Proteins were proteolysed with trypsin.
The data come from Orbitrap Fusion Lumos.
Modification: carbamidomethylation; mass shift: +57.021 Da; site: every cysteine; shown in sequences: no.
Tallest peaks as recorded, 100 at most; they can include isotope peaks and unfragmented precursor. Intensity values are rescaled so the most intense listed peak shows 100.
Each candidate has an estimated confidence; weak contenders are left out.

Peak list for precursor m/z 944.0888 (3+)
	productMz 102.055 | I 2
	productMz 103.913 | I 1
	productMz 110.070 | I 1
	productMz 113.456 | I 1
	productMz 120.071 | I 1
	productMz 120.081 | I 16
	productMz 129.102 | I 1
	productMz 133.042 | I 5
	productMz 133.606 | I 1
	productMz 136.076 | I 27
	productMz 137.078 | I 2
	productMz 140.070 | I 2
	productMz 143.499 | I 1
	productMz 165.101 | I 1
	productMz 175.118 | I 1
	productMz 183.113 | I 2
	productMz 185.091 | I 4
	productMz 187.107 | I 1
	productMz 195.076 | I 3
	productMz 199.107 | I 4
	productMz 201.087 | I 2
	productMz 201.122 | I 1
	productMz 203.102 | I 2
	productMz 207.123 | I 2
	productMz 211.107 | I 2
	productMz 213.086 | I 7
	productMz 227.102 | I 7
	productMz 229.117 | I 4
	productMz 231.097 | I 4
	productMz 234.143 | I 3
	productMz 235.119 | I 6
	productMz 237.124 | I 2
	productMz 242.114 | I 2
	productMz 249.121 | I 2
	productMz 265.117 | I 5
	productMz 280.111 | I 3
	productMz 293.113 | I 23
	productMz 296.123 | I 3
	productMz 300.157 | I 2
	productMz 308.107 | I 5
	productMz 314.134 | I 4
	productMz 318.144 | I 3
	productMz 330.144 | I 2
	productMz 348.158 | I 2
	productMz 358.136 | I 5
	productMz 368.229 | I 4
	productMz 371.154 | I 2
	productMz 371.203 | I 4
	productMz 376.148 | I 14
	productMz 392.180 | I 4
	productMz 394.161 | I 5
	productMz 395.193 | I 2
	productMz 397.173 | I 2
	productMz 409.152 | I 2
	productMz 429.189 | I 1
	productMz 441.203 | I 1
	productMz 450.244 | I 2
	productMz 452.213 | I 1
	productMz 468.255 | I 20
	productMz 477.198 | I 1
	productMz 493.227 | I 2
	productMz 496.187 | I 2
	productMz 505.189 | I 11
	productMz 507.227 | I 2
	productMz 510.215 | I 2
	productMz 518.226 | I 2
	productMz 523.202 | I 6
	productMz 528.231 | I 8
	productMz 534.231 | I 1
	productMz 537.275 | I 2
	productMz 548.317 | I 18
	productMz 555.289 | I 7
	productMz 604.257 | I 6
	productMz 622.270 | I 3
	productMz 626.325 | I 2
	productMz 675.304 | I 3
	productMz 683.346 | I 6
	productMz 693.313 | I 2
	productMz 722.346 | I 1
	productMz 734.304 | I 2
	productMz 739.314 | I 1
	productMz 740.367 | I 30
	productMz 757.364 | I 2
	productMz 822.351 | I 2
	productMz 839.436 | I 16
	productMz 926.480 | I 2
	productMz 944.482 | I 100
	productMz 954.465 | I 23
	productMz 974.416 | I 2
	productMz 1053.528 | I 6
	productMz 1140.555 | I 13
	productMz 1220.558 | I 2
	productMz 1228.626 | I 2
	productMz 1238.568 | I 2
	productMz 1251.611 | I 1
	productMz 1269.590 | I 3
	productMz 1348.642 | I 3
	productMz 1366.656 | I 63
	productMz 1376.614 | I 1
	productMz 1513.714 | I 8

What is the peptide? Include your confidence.
ETYEVEASTFCFPESVDVGGASPHSK
Probability: 98%

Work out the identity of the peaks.
a1 (102.055), imm(H) (110.070), imm(F) (120.081), y1-H2O (129.102), imm(C(cam)) (133.042), imm(Y) (136.076), imm(Y) M+1 (137.078), internal SP (185.091), internal SV (187.107), internal PE-CO (199.107), internal EA (201.087), internal EV-CO (201.122), a2 (203.102), internal PH-CO (207.123), internal EV-H2O (211.107), b2-H2O (213.086), internal PE (227.102), internal EV (229.117), b2 (231.097), y2 (234.143), internal PH (235.119), internal TY-CO (237.124), internal TF (249.121), internal TY (265.117), internal FC-CO (280.111), internal YE (293.113), internal PES-H2O (296.123), internal FC (308.107), internal PES (314.134), y3 (371.203), b3-H2O (376.148), internal YEV (392.180), b3 (394.161), internal TFC (409.152), y4-H2O (450.244), y4 (468.255), internal TYEV (493.227), internal STFC (496.187), b4-H2O (505.189), b4 (523.202), internal PESVD (528.231), y5-H2O (537.275), y5 (555.289), b5-H2O (604.257), b5 (622.270), y6 (626.325), y7 (683.346), y8 (740.367), y15++ (757.364), b7 (822.351), y9 (839.436), y10 (954.465), y11 (1053.528), y12 (1140.555), y14-H2O (1348.642), y14 (1366.656), y15 (1513.714)

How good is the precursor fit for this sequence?
That is an error of +0.2 ppm, since the calculated m/z is 944.0886.

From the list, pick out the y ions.
y2, y3, y4, y5, y6, y7, y8, y9, y10, y11, y12, y14 and y15.

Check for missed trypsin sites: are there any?
Missed sites: 0.

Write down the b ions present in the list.
b2, b3, b4, b5 and b7.